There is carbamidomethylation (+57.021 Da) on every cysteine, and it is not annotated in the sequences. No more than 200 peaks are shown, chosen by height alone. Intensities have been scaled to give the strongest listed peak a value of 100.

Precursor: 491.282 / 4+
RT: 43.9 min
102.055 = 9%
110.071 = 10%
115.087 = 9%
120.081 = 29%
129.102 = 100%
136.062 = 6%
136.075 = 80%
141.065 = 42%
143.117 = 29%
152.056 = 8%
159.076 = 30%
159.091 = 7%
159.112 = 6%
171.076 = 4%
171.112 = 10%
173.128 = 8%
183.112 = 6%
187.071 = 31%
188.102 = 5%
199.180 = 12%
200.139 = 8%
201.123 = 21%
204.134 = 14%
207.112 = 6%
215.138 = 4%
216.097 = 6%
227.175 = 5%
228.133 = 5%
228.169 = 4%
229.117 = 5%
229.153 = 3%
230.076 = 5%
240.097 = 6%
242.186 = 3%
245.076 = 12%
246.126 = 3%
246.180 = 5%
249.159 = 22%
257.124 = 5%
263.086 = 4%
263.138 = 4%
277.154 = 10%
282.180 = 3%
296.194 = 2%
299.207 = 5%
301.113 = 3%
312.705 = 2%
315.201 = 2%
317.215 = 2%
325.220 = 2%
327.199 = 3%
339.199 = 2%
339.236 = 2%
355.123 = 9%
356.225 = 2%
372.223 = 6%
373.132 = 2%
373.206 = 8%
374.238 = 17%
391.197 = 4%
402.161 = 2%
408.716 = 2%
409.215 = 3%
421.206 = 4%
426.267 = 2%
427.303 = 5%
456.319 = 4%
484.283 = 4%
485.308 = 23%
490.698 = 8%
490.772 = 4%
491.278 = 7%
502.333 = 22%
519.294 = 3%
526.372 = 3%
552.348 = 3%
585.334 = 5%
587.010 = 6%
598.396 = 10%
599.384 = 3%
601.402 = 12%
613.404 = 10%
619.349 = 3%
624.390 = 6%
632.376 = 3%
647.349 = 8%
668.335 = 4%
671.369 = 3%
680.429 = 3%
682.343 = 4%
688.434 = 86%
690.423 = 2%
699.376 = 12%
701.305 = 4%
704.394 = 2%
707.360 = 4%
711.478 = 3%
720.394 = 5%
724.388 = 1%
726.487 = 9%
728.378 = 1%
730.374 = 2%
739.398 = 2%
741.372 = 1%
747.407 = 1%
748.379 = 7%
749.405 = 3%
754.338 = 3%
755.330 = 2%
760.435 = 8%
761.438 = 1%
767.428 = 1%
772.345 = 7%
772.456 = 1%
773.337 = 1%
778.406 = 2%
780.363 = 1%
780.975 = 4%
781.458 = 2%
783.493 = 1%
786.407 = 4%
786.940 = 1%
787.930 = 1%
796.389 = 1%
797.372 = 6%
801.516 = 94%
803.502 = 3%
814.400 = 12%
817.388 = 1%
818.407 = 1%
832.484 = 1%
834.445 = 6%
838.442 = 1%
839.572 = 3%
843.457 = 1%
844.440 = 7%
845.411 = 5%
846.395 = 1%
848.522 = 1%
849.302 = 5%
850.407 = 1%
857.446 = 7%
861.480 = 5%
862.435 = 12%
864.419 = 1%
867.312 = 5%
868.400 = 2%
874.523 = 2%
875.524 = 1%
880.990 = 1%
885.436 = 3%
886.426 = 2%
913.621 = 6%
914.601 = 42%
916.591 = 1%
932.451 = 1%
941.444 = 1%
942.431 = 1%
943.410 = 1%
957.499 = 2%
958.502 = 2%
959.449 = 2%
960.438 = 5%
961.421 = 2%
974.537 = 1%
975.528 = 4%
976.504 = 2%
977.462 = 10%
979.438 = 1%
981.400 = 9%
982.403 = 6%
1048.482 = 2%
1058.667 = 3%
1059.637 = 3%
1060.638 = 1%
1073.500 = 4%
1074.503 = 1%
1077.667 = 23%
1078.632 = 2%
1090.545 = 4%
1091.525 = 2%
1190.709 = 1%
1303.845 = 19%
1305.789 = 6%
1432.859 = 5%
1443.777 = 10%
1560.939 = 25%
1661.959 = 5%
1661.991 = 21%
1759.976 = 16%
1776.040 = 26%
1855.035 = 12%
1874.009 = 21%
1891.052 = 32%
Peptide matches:
1. ADNTGAKNLYIISVKGIKG 0.99
Mods: none
Calculated mass: 1961.0946 Da
Explained intensity: 51%
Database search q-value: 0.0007
Protein: Large ribosomal subunit protein uL14 (Rpl23, P62830)
Order not fixed by the main ion series: G5-L9, K18-G19
Peak annotations: 136.075 imm Y, 143.117 int. GI-28, 159.076 a2, 159.112 y3^2+, 171.112 int. GI, 173.128 int. IS-28, 183.112 int. IS-18, 187.071 b2, 188.102 int. NT-28, 199.180 int. II-28, 200.139 int. AK, 201.123 int. IS, 204.134 y2, 216.097 int. NT, 227.175 int. II, 228.133 int. NL, 228.169 int. VK, 230.076 int. DN, 242.186 int. IK, 249.159 int. LY-28, 277.154 int. LY, 299.207 y3-18, 301.113 b3, 315.201 int. SVK, 317.215 y3, 356.225 y4-18, 372.223 int. SVKG, 374.238 y4, 391.197 int. NLY, 402.161 b4, 427.303 int. KGIK, 485.308 y5-17, 491.278 parent^4+, 502.333 y5, 519.294 int. KNLY, 601.402 y6, 688.434 y7, 755.330 b8-17, 772.456 y15-17^2+, 780.975 y15^2+, 801.516 y8, 857.446 a9, 885.436 b9, 914.601 y9, 1077.667 y10, 1560.939 y15, 1661.991 y16, 1776.040 y17, 1891.052 y18

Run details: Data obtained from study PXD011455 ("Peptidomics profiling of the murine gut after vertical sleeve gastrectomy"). In terms of species, the sample is from Mus musculus. Experimental condition: extract: 80% acetonitrile supernatant, HLB solid phase extraction, reduced and alkylated peptides. The experiment did not involve protease digestion of the sample. Acquired on Q Exactive.